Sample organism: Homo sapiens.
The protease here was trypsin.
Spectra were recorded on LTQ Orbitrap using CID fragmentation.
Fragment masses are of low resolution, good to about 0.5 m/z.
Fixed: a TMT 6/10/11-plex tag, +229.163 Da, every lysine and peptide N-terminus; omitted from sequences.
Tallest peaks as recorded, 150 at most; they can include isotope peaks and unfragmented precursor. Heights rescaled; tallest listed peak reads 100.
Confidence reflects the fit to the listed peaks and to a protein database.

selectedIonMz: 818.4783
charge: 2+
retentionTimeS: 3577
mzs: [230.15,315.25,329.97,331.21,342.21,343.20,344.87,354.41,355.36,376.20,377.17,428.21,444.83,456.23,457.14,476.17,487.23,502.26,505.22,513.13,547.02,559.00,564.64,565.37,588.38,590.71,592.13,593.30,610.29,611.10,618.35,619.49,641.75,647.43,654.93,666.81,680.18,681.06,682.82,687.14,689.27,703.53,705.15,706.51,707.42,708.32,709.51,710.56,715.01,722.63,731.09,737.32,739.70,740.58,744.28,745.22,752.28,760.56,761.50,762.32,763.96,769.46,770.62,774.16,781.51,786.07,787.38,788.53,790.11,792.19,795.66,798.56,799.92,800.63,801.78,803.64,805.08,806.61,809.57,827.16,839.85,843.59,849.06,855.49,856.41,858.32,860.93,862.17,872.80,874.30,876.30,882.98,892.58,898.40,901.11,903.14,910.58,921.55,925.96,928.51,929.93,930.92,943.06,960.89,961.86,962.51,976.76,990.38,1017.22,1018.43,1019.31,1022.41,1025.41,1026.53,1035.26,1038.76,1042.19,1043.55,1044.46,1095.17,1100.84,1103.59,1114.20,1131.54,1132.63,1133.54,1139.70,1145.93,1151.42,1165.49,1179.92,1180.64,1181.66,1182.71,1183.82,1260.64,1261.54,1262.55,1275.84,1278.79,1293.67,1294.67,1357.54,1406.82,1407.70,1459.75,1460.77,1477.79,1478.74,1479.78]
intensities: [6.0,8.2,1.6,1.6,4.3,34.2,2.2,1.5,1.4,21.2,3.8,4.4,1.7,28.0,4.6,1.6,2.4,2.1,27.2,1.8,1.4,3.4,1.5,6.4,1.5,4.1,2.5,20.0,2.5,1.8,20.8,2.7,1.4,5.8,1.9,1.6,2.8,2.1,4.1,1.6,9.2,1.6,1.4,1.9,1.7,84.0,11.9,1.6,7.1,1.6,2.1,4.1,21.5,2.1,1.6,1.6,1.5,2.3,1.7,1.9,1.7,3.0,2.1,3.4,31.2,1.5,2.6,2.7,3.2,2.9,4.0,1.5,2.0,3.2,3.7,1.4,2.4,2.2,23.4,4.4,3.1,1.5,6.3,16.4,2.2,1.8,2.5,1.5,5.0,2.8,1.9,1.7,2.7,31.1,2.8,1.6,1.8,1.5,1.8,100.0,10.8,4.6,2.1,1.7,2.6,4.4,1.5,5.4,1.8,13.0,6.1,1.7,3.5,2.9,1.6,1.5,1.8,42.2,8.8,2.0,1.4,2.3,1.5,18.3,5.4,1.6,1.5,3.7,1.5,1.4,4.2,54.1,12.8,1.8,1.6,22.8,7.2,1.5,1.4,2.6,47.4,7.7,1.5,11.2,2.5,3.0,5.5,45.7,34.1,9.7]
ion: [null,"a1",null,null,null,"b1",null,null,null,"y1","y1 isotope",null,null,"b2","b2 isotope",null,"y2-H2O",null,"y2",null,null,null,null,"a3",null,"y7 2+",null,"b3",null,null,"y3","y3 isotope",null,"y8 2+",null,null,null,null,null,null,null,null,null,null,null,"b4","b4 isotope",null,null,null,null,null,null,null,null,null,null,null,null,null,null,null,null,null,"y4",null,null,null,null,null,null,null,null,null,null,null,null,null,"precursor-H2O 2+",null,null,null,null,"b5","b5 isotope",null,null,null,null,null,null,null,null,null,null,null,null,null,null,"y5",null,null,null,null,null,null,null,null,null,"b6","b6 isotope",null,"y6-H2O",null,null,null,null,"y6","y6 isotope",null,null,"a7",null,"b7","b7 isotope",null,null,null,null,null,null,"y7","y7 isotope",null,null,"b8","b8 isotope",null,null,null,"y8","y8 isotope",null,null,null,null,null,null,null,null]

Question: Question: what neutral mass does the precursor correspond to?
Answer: The calculation (m/z − 1.00728) × 2 returns 1634.942 Da.

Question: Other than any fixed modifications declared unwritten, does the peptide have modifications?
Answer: None.

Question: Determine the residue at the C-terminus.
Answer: Residue: lysine (K).

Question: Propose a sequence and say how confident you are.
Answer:
* ILHDFYIEK 99%

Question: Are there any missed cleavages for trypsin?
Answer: The peptide contains none.

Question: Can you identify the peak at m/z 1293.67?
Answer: That's y8 at m/z 1293.67, in other words the last 8 residues (LHDFYIEK), charge 1+.

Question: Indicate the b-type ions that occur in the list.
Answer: b1, b2, b3, b4, b5, b6, b7 and b8.

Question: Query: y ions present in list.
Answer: y1, y2, y3, y4, y5, y6, y7 and y8.